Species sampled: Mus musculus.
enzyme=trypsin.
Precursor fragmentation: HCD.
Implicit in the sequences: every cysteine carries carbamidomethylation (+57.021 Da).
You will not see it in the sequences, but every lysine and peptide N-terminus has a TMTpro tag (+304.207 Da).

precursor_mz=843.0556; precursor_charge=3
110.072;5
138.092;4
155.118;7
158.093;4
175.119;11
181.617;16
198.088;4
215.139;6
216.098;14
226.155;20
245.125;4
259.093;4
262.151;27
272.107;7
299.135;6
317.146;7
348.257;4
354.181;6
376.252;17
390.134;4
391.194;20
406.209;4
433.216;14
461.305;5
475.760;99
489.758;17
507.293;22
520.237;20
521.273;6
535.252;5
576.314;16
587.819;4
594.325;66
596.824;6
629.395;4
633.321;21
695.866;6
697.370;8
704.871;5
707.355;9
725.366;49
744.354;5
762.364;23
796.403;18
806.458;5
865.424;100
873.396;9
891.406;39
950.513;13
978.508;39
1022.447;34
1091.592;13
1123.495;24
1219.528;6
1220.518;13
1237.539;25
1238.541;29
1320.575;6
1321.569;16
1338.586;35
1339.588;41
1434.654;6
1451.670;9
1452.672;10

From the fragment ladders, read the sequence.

The 3+ precursor ion, m/z 843.0556, has neutral mass 2526.145 Da.

y series, read from the C-terminus, beginning at water plus a proton (19.018):
y1 175.119: +156.101 = R
y2 262.151: +87.032 = S
y3 391.194: +129.043 = E
y4 520.237: +129.043 = E
y5 633.321: +113.084 = L/I
y6 762.364: +129.043 = E
y7 891.406: +129.042 = E
y8 1022.447: +131.041 = M
y9 1123.495: +101.048 = T
y10 1237.539: +114.044 = N
y11 1338.586: +101.047 = T
y12 1451.670: +113.084 = L/I
Subtract the last y ion from the whole peptide (MH+): 1075.48 = a gap, left open

b series read N-terminus first; origin at a proton (1.007):
b1 376.252: +375.245 = A with the terminal +304.21
b2 507.293: +131.041 = M
b3 594.325: +87.032 = S
b4 725.366: +131.041 = M
b5 796.403: +71.037 = A

The complement of y 1451.670 lies 280.09 from b 796.403: a gap, left open

Result: AMSMA[280.09]LTNTMEELEESR, incomplete where a mass is shown. L = Leu or Ile.

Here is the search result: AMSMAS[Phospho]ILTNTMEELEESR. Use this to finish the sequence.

Gap 280.09 -> S[Phospho]I (280.082)
Total: 2526.138 Da calculated, 2526.145 Da from the precursor.

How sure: almost certain
Interpreted peaks: {"y1-NH3": 158.093, "y1": 175.119, "int. TN-H2O": 198.088, "int. LT": 215.139, "int. TN": 216.098, "y2-NH3": 245.125, "int. EE": 259.093, "y2": 262.151, "int. TNT-H2O": 299.135, "int. TNT": 317.146, "a1": 348.257, "b1": 376.252, "int. MEE": 390.134, "y3": 391.194, "b2": 507.293, "y4": 520.237, "b3-H2O": 576.314, "b3": 594.325, "y5": 633.321, "a4": 697.370, "b4-H2O": 707.355, "b4": 725.366, "y6-H2O": 744.354, "y6": 762.364, "b5": 796.403, "b6-H3PO4": 865.424, "y7-H2O": 873.396, "y7": 891.406, "b7-H3PO4": 978.508, "y8": 1022.447, "b8-H3PO4": 1091.592, "y9": 1123.495, "y10-H2O": 1219.528, "y10-NH3": 1220.518, "y10": 1237.539, "y10 isotope": 1238.541, "y11-H2O": 1320.575, "y11-NH3": 1321.569, "y11": 1338.586, "y11 isotope": 1339.588, "y12-NH3": 1434.654, "y12": 1451.670, "y12 isotope": 1452.672}